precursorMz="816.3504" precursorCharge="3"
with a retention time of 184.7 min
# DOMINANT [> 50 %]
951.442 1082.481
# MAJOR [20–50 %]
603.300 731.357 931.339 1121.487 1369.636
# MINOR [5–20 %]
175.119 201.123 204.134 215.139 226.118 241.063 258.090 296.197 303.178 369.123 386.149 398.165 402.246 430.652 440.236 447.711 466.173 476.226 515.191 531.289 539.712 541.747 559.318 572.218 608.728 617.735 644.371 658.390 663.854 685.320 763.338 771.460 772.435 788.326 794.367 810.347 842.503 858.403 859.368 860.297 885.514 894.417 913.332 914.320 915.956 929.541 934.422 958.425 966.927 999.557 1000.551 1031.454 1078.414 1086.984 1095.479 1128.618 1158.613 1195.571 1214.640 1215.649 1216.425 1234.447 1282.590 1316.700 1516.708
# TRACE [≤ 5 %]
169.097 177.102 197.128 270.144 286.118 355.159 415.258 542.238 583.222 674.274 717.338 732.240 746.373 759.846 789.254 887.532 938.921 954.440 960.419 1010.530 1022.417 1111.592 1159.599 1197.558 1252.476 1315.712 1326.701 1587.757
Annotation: y1 +R = 175.119 | y2 +Q = 303.178 | y3 +H = 440.236 | y4 +Y = 603.300 | y5 +Q = 731.357 | y6 +Y = 894.417 | y6++ = 447.711 | y7 +G = 951.442 | y7++ = 476.226 | y8 +M = 1082.481 | y8++ = 541.747 | y9 +L = 1195.571 | y10 +S = 1282.590 | y11 +S = 1369.636 | y11++ = 685.320 | y12 +F = 1516.708 | y13 +A = 1587.757 | y13++ = 794.367 | y15++ +GA = 858.403 | y17++ +GC[Carbamidomethyl] = 966.927 | y18++ +E = 1031.454 | y19++ +Q = 1095.479 | b2 +C[Carbamidomethyl]P = 258.090 | b3 +Q = 386.149 | b4 +E = 515.191 | b5 +G = 572.218 | b6 +C[Carbamidomethyl] = 732.240 | b7 +G = 789.254 | b8 +A = 860.297 | b9 +A = 931.339 | b10 +F = 1078.414 | b12 +SS = 1252.476 | y7-NH3 = 934.422 | y17-NH3++ = 958.425 | b3-NH3 = 369.123 | b9-H2O = 913.332 | b9-NH3 = 914.320 | b12-H2O = 1234.447 | prec-H2O+++ = 810.347 | int. SL = 201.123 | int. PQ = 226.118 | int. PQE = 355.159
Likeliest peptide: C[Carbamidomethyl]PQEGC[Carbamidomethyl]GAAFSSLMGYQYHQR
Posterior probability: 85%
Runners-up: PC[Carbamidomethyl]QEGC[Carbamidomethyl]GAAFSSLMGYQYHQR (confidence 15%)
Calculated mass: 2446.0253 Da
Intensity explained: 61%
Bond coverage: 19 of 20
From protein: Zinc finger protein 512B (ZNF512B, Q96KM6)
Taxon: Homo sapiens
Observed mass: 2446.029 Da

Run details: Species: Homo sapiens. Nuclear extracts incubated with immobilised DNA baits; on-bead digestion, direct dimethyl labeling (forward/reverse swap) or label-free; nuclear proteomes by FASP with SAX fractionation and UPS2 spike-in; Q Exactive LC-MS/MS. Sample conditions: material: peripheral blood mononuclear cell nuclear extract; treatment: none (nuclear proteome); extract: nuclear extract, FASP digest; method: label-free, SAX fractionation; fraction: SAX pH 8. Protease for the digest: trypsin. Precursor fragmentation: HCD.